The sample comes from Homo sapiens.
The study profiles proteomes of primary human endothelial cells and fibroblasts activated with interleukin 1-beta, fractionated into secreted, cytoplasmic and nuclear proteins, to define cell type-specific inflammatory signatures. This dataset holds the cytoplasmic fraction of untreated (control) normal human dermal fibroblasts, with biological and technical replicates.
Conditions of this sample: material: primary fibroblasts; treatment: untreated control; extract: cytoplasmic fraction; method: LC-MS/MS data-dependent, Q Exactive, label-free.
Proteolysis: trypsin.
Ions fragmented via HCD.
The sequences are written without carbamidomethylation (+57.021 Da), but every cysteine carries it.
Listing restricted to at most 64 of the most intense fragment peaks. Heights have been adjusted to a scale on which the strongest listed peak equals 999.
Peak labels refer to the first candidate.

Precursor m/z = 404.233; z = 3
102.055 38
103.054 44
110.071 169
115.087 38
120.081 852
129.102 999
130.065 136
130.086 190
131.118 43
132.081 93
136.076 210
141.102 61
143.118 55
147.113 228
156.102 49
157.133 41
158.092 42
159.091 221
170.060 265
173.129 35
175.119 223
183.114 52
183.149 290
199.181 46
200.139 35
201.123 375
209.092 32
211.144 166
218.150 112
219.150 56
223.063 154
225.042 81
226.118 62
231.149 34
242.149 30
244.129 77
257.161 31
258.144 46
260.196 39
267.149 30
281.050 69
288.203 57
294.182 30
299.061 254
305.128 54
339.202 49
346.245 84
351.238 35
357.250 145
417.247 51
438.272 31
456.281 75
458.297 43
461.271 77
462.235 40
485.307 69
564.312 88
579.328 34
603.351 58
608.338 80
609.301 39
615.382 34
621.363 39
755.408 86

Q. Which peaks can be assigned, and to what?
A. y1 +K = 147.113; y2 +A = 218.150; y3 +K = 346.245; y4 +D = 461.271; y5 +F = 608.338; y6 +F = 755.408; b4 = 456.281; b5 +F = 603.351; y1-18 = 129.102; y1-17 = 130.086; y2-18 = 200.139; b3-18 = 339.202; b4-18 = 438.272; a2 = 201.123; internal FDKA = 462.235; imm(F) = 120.081

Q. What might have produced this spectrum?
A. DIKVFFDKAK, probability 98%

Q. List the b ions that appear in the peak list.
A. b4 and b5.

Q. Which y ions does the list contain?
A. y1, y2, y3, y4, y5 and y6.